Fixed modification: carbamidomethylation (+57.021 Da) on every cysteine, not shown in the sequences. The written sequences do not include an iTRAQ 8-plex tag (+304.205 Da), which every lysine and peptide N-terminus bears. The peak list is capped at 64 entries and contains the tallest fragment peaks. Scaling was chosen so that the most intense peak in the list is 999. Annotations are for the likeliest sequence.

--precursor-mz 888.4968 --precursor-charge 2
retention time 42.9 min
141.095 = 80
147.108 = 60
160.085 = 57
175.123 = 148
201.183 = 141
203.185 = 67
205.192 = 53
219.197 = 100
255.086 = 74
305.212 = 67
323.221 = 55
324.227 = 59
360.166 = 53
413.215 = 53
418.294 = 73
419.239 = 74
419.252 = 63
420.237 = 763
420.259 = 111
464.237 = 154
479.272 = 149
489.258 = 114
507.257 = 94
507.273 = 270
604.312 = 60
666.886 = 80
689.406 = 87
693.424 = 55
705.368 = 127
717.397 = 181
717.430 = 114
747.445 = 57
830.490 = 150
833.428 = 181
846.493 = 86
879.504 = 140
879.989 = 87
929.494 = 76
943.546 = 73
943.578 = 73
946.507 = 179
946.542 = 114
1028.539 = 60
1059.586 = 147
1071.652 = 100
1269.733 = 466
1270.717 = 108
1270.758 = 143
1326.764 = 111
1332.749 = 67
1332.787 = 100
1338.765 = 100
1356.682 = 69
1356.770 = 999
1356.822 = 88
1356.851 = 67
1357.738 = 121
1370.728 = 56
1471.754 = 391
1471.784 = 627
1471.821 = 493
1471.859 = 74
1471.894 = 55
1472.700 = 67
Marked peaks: 305.212 is tag ion; 324.227 is internal PLL; 360.166 is y3-NH3; 420.237 is b1; 464.237 is y4; 479.272 is a2; 489.258 is b2-H2O; 507.273 is b2; 693.424 is internal PLLLQQ; 705.368 is y6; 717.397 is b4; 830.490 is b5; 833.428 is y7; 879.504 is p-H2O^2; 879.989 is p-NH3^2; 929.494 is y8-NH3; 943.578 is b6; 946.507 is y8; 1059.586 is y9; 1071.652 is b7; 1269.733 is y11; 1338.765 is y12-H2O; 1356.770 is y12
Possible identities:
1. DSPLLLQQISAMR | 99%
Modified residues: only the fixed ones | Formula: C70[13C]7H134N21[15N]O23S | Precursor error: -7.2 ppm | Matched intensity: 50% | Backbone bonds with an ion: 7 of 12 | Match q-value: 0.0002 | Protein match: Dynactin subunit 1 (Dctn1, O08788) | Position in protein: 1089-1101 | Protein's organism: Mus musculus

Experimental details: Taxonomy: Mus musculus. Sample conditions: material: cultured fibroblast cells; time: 24 h treatment; medium: DMEM with 10% fetal bovine serum; mixed in run: normal NIH-3T3 and Ras-transformed NIH-3T3 cells treated with vehicle (DMSO), geldanamycin, PU-H71 or pochoxime A. The peptides come from proteins digested with trypsin. The mass spectrometer used for acquisition was TripleTOF 5600.